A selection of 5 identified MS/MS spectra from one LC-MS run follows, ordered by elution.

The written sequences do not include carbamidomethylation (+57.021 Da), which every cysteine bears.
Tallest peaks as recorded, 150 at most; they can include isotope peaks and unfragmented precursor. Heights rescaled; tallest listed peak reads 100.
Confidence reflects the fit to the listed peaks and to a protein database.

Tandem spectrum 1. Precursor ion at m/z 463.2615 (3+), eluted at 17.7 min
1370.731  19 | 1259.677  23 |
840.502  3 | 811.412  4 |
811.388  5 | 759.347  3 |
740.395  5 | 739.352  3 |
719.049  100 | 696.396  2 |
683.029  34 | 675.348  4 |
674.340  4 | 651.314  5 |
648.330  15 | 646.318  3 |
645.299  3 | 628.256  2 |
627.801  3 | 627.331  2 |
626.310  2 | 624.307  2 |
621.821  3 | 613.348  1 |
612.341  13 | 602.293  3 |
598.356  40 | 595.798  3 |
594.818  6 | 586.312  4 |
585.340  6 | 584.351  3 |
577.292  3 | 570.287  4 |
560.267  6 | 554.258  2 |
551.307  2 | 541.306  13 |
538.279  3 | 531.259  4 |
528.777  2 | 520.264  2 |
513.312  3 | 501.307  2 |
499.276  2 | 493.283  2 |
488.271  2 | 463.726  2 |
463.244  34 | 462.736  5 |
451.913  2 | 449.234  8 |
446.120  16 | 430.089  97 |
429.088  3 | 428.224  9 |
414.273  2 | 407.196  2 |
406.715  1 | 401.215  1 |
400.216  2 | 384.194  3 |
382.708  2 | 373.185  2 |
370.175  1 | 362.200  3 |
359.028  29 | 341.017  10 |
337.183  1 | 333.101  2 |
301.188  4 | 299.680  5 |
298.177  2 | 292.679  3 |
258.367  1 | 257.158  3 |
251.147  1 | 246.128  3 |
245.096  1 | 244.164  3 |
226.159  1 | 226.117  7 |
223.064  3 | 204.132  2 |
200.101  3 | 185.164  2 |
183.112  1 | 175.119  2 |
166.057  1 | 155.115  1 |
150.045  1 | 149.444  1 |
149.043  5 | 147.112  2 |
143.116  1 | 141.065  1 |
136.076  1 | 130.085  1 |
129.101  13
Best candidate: KASNFNKPSIGPK
Confidence in the match: secure
PTMs: none; Formula: C62H102N18O18; Precursor error: +0.5 ppm; Backbone bonds with an ion: 10 of 12; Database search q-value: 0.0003; Protein match: Transgelin (Chd64, Q9VZI1); Location: 132-144; Measured neutral mass: 1386.763 Da
Peaks accounted for: [(147.11, "y1"), (244.16, "y2"), (301.19, "y3"), (414.27, "y4"), (501.31, "y5"), (598.36, "y6"), (299.68, "y6++"), (840.50, "y8"), (551.31, "y10++"), (594.82, "y11++"), (1259.68, "y12"), (129.10, "y1-H2O"), (130.09, "y1-NH3"), (586.31, "y11-NH3++"), (621.82, "y12-NH3++"), (183.11, "b2-NH3"), (384.19, "b4-NH3"), (531.26, "b5-NH3"), (645.30, "b6-NH3"), (612.34, "b12-H2O++")]

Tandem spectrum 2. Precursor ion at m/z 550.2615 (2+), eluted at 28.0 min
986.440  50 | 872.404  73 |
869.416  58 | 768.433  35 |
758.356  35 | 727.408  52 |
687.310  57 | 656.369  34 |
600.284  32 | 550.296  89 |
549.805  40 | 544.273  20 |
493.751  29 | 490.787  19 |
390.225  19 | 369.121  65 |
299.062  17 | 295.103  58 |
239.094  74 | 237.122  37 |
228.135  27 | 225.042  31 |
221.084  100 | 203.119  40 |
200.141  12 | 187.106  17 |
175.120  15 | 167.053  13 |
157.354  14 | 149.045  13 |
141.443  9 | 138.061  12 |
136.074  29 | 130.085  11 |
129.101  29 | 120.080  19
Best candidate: INNASYFDR
Confidence in the match: secure
PTMs: none; Formula: C48H70N14O16; Precursor error: -0.9 ppm; Backbone bonds with an ion: 6 of 8; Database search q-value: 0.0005; Protein match: Pyridoxal-dependent decarboxylase domain-containing protein 1 (Dmel\CG1486, Q9VRG8); Location: 479-487; Measured neutral mass: 1098.508 Da
Peaks accounted for: [(175.12, "y1"), (600.28, "y4"), (687.31, "y5"), (758.36, "y6"), (872.40, "y7"), (986.44, "y8"), (228.14, "b2"), (200.14, "a2"), (120.08, "immonium F"), (136.07, "immonium Y")]

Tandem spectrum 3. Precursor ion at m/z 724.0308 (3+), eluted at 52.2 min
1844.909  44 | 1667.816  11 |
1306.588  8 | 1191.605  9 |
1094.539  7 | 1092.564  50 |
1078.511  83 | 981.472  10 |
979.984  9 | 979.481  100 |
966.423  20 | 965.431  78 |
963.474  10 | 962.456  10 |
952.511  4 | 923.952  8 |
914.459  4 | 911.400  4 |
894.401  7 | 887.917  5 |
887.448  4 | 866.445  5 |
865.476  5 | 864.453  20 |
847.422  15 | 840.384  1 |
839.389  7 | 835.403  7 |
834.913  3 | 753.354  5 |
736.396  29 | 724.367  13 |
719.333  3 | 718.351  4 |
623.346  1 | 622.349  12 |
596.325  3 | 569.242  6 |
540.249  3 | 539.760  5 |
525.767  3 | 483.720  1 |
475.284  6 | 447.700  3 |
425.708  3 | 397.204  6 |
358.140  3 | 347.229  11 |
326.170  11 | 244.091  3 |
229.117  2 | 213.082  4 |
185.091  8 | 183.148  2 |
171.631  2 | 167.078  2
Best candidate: DPLATSHGDALLDQNFQSLK
Confidence in the match: secure
PTMs: none; Formula: C94H148N26O33; Precursor error: +0.2 ppm; Backbone bonds with an ion: 11 of 19; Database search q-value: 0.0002; Measured neutral mass: 2169.071 Da
Peaks accounted for: [(347.23, "y3"), (475.28, "y4"), (622.35, "y5"), (736.40, "y6"), (864.45, "y7"), (979.48, "y8"), (1092.56, "y9"), (887.45, "y16++"), (1844.91, "y17"), (326.17, "b3"), (397.20, "b4"), (894.40, "b9"), (447.70, "b9++"), (965.43, "b10"), (1078.51, "b11"), (539.76, "b11++"), (1191.61, "b12"), (847.42, "y7-NH3"), (962.46, "y8-NH3"), (839.39, "b16-H2O++"), (185.09, "a2"), (718.35, "precursor-NH3+++"), (229.12, "internal LD"), (244.09, "internal DQ")]

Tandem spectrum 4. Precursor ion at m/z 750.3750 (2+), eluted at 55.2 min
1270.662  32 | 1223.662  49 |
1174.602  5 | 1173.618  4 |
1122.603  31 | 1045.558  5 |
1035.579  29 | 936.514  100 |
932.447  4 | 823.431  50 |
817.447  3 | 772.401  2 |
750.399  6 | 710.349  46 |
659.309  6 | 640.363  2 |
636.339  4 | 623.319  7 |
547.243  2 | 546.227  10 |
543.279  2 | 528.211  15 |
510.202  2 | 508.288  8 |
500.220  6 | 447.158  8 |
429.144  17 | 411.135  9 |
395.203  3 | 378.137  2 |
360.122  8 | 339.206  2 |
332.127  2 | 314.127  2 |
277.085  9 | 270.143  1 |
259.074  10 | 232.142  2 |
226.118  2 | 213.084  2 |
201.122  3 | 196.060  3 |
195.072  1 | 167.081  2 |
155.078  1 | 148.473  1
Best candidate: EM(+15.99)TSVLISDLYGR
Confidence in the match: secure
PTMs: oxidation on M2; Formula: C64H106N16O23S; Precursor error: +1.1 ppm; Backbone bonds with an ion: 10 of 12; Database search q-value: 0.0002; Measured neutral mass: 1498.735 Da
Peaks accounted for: [(232.14, "y2"), (395.20, "y3"), (508.29, "y4"), (623.32, "y5"), (710.35, "y6"), (823.43, "y7"), (936.51, "y8"), (1035.58, "y9"), (1122.60, "y10"), (1223.66, "y11"), (277.09, "b2"), (378.14, "b3"), (259.07, "b2-H2O"), (360.12, "b3-H2O"), (447.16, "b4-H2O"), (546.23, "b5-H2O"), (659.31, "b6-H2O"), (772.40, "b7-H2O"), (201.12, "internal IS")]
Probable second peptide in the scan: DLPGALDETGLIER (2+, m/z 749.89): y7 817.45, y9 1045.56, y11 1173.62, y12 1270.66

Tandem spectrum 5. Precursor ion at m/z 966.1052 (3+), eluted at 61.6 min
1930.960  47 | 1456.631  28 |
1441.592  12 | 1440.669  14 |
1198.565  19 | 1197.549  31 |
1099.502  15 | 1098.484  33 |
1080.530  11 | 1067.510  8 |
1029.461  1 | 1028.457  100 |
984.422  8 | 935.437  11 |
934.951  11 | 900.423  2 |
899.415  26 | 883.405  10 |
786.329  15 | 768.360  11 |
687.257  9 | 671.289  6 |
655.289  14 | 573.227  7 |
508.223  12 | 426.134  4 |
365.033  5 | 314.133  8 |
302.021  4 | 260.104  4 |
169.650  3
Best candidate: HCGFGQVLEPTDVCVVNTDLFGGCSK
Confidence in the match: probable
PTMs: only the fixed ones; Formula: C123H190N34O41S3; Precursor error: -1.8 ppm; Backbone bonds with an ion: 13 of 25; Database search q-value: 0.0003; Protein match: Sodium/potassium-transporting ATPase subunit beta-1 (nrv1, Q24046); Location: 142-167; Measured neutral mass: 2895.294 Da
Peaks accounted for: [(508.22, "y5"), (655.29, "y6"), (768.36, "y7"), (883.41, "y8"), (984.42, "y9"), (1098.48, "y10"), (1197.55, "y11"), (1456.63, "y13"), (687.26, "b6"), (786.33, "b7"), (899.42, "b8"), (1028.46, "b9"), (671.29, "b12++"), (1440.67, "b13"), (260.10, "internal VC"), (314.13, "internal PTD"), (573.23, "internal PTDVC"), (900.42, "b8 isotope"), (1029.46, "b9 isotope")]

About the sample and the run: Sample species: Drosophila melanogaster. Affinity purification coupled to mass spectrometry was used to identify proteins associated with four Polycomb Response Element DNA-binding factors (Combgap, Psq, Zeste and Adf1) in Drosophila. Nuclear extracts from S2 cells were immunoprecipitated with polyclonal antibodies against each factor or with non-immune rabbit IgG as a control, each in triplicate. Conditions of this sample: strain: S2 cells; material: nuclear extract; extract: immunoprecipitation eluate. Digestion: trypsin. MS used: Orbitrap Fusion Lumos.